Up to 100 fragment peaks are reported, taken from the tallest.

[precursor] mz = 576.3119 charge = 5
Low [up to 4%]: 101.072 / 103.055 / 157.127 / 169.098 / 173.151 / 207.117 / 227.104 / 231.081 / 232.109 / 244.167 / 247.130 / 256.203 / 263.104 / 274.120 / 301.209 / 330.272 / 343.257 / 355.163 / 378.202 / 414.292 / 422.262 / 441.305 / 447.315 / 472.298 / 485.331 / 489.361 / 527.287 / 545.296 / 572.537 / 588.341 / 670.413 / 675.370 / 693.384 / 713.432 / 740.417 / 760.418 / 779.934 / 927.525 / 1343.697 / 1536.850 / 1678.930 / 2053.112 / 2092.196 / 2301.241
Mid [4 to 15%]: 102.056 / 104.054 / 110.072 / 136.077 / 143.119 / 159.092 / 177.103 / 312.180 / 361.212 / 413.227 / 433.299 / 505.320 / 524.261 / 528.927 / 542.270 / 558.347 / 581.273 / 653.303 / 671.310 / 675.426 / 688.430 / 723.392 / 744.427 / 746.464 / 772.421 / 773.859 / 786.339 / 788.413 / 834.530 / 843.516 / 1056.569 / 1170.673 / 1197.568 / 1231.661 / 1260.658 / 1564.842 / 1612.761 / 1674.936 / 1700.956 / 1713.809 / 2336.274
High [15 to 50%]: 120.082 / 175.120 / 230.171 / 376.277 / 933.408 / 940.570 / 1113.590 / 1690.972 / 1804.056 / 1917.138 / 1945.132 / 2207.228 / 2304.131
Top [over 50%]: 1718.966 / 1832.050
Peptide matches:
- [TMT6plex]-AIANGRDEGFTK[TMT6plex]LIFDEETHR, 99%
Modifications: a TMT 6/10/11-plex tag on the N-terminus and a TMT 6/10/11-plex tag on K12
Molecular formula: C121[13C]8H203N33[15N]2O39
Monoisotopic mass: 2876.5187 Da
Mass error: +1.6 ppm
Share of listed intensity explained: 61%
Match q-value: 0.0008
From protein: Dihydrolipoyl dehydrogenase (pdhL, Q0KBV8)
Residues: 509-529
Taxon: Cupriavidus necator
Residues whose order the peaks leave open: N4-D7, T11-K12
Fragment annotation: 175.120 (y1 +R); 312.180 (y2 +H); 413.227 (y3 +T); 207.117 (y3++); 542.270 (y4 +E); 671.310 (y5 +E); 786.339 (y6 +D); 933.408 (y7 +F); 301.209 (b1 +[TMT6plex]-A); 414.292 (b2 +I); 485.331 (b3 +A); 927.525 (b7); 1056.569 (b8 +E); 1113.590 (b9 +G); 1260.658 (b10 +F); 1718.966 (b12 +TK[TMT6plex]); 1832.050 (b13 +L); 1945.132 (b14 +I); 2092.196 (b15 +F); 2207.228 (b16 +D); 2336.274 (b17 +E); 524.261 (y4-H2O); 653.303 (y5-H2O); 1343.697 (b11-H2O); 1700.956 (b12-H2O); 1690.972 (a12); 1804.056 (a13); 1917.138 (a14); 263.104 (int FD); 102.056 (immonium E); 110.072 (immonium H); 120.082 (immonium F); 230.171 (whole tag)

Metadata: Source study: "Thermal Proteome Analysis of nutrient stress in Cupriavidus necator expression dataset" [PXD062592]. Species of origin: Cupriavidus necator H16. Conditions of this sample: strain: H16; material: cells. Digestion enzyme: trypsin. The peptides were measured on Q Exactive. Multiply charged fragments may be listed at their singly charged m/z, since the data were charge-deconvoluted.